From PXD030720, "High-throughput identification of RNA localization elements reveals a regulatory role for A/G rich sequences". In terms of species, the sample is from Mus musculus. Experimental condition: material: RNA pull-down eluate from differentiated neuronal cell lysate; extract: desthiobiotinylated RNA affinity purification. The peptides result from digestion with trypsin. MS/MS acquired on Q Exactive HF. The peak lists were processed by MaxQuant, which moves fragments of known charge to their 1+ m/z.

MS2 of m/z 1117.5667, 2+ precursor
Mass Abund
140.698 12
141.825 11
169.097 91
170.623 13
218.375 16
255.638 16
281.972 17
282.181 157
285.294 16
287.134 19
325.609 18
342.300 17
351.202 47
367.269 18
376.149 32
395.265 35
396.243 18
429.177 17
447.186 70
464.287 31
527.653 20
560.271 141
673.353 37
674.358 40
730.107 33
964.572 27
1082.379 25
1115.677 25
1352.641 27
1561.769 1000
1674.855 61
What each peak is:
y13	1561.769
y14	1674.855
b3	376.149
b4	447.186
b5	560.271
b6	673.353
b4-18	429.177
internal PA	169.097
internal PAL	282.181
internal PALL	395.265
Best hit: DYPALLPLNESELEEQFVK
Reliability: possible, 60%